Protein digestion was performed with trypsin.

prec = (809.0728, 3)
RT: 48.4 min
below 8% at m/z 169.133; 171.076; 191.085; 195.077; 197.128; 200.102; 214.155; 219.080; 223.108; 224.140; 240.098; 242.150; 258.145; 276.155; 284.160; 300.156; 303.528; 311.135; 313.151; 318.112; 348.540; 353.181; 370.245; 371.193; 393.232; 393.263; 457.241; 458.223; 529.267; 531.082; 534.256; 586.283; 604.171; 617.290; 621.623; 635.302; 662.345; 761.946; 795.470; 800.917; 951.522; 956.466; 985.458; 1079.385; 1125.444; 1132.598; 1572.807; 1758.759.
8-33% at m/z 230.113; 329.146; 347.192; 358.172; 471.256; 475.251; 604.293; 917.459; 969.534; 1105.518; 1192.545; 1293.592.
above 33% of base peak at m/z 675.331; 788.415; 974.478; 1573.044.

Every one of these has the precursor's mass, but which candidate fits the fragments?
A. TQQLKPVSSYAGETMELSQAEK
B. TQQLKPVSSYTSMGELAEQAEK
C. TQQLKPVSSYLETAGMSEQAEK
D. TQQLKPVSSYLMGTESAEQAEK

(B)
The counts of b and y ions that match are 10 for A, 17 for B, 11 for C and 12 for D.

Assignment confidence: secure
Peak labels: int. PV-CO 169.133, int. SM-CO 191.085, int. PV 197.128, int. QA 200.102, int. QL-CO 214.155, int. SM 219.080, b2 230.113, int. QL 242.150, y2-H2O 258.145, y2 276.155, int. PVS 284.160, int. GEL 300.156, int. AEQ-H2O 311.135, int. MGE 318.112, int. AEQ 329.146, y3 347.192, b3 358.172, int. QLK 370.245, int. PVSS 371.193, y4-H2O 457.241, y4-NH3 458.223, b4 471.256, y4 475.251, int. PVSSY 534.256, y5-H2O 586.283, y5 604.293, int. PVSSYT 635.302, y6 675.331, y7 788.415, b7 795.470, y8 917.459, b9-H2O 951.522, y9-H2O 956.466, b9 969.534, y9 974.478, y10 1105.518, b10 1132.598, y11 1192.545, y12 1293.592